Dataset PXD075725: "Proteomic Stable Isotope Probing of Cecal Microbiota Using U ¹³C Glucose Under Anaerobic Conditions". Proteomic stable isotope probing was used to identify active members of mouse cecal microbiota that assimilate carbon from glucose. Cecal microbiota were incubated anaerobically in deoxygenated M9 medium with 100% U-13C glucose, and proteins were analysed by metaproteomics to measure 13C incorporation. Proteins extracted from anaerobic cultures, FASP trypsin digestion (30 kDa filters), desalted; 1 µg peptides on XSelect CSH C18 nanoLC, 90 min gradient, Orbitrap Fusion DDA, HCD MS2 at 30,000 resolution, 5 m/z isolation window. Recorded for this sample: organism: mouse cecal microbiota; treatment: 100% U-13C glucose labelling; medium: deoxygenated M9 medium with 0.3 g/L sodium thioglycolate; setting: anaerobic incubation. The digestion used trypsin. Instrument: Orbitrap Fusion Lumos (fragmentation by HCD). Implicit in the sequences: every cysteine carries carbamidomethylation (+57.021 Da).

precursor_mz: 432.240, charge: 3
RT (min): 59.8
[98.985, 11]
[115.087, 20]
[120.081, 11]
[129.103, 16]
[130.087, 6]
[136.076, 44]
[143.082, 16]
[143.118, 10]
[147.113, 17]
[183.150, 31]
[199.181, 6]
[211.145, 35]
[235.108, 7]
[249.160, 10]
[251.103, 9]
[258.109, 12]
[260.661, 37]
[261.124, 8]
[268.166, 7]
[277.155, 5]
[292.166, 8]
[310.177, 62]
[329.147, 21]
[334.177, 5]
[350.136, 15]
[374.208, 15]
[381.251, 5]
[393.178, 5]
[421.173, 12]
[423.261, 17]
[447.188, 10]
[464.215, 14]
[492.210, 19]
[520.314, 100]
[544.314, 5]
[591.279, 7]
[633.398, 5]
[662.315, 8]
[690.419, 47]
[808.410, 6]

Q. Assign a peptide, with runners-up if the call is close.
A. AAADYLGLPLYK 0.99

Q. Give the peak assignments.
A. a2 115.09, y1-H2O 129.10, y1-NH3 130.09, immonium Y 136.08, b2 143.08, y1 147.11, internal LP-CO 183.15, internal LP 211.15, internal YL-CO 249.16, internal AAD 258.11, y4++ 260.66, internal GLP 268.17, internal YL 277.16, y2-H2O 292.17, y2 310.18, b4 329.15, internal YLG 334.18, internal ADY 350.14, internal PLY 374.21, internal LGLP 381.25, internal AADY 421.17, y3 423.26, a5 464.22, b5 492.21, y4 520.31, y5 633.40, b7 662.32, y6 690.42

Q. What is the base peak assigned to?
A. The ion observed at m/z 520.314 is y4. It represents the last 4 residues (PLYK), charge 1+.

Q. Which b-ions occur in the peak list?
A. b2, b4, b5 and b7.

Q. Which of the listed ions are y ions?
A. y1, y2, y3, y4, y5 and y6.

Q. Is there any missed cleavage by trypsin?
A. No site was missed.